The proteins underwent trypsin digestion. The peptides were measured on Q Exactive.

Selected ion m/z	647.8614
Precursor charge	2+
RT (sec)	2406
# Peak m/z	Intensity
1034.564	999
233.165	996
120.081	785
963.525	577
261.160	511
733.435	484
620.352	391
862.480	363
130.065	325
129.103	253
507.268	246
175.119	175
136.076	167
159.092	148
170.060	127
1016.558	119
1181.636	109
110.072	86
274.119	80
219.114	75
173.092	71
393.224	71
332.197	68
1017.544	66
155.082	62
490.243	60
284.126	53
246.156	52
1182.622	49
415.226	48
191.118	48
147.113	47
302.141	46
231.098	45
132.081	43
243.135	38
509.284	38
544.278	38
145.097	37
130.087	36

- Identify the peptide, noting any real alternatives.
  LFATELLNFAR
Confidence: firm
Alternatives: none close

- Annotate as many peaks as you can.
  y1: 175.119
y2: 246.156
y3: 393.224
y4: 507.268
y5: 620.352
y6: 733.435
y7: 862.480
y8: 963.525
y9: 1034.564
y10: 1181.636
b2: 261.160
b3: 332.197
y4-NH3: 490.243
y9-H2O: 1016.558
y9-NH3: 1017.544
b5-H2O: 544.278
a2: 233.165
AT-CO internal: 145.097
AT-H2O internal: 155.082
AT internal: 173.092
FA-CO internal: 191.118
FA internal: 219.114
TE internal: 231.098
EL internal: 243.135
F immonium: 120.081

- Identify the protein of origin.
  Epoxide hydrolase (M514_11777, A0A085MVS6), residues 449 to 459.

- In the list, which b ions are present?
  b2 and b3.

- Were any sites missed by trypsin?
  No missed cleavages.